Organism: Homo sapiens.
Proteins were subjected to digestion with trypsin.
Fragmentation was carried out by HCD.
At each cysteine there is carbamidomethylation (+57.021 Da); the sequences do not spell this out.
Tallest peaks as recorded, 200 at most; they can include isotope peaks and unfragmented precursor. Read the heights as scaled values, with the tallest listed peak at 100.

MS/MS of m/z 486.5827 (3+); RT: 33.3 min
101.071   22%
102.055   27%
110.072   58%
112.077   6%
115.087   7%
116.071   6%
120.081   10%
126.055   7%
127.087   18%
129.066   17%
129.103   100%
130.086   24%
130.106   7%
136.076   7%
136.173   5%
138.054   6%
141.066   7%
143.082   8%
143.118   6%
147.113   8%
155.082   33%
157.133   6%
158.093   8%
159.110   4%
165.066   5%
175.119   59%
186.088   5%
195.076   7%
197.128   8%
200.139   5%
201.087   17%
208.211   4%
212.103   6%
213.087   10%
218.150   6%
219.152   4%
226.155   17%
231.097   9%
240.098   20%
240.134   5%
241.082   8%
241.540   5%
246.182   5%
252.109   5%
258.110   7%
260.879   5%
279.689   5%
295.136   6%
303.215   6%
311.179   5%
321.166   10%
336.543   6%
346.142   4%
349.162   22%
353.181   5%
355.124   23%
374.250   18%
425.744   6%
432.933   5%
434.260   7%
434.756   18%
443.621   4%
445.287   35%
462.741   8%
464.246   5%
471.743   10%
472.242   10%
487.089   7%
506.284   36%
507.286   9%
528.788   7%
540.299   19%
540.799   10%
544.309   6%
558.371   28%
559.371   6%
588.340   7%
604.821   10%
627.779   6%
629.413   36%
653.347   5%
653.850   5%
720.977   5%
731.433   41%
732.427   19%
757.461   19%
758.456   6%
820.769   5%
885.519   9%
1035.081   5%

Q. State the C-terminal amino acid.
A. R (arginine).

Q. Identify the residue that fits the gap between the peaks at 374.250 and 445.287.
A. Gap: 71.037 | Match: alanine (A) | Residue mass: 71.037

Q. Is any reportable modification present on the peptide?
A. The answer is no.

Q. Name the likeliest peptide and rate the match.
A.
1. EENAEQQALAAKR [99%]

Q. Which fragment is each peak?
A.
m/z 101.071: imm. Q
m/z 102.055: a1
m/z 158.093: y1-NH3
m/z 175.119: y1
m/z 231.097: a2
m/z 241.082: b2-H2O
m/z 279.689: y5^2+
m/z 303.215: y2
m/z 355.124: b3-H2O
m/z 374.250: y3
m/z 434.756: y8-NH3^2+
m/z 445.287: y4
m/z 558.371: y5
m/z 559.371: y5 isotope
m/z 629.413: y6
m/z 757.461: y7
m/z 885.519: y8

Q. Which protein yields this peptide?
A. Structural maintenance of chromosomes protein 3 (SMC3, Q9UQE7), residues 475 to 487.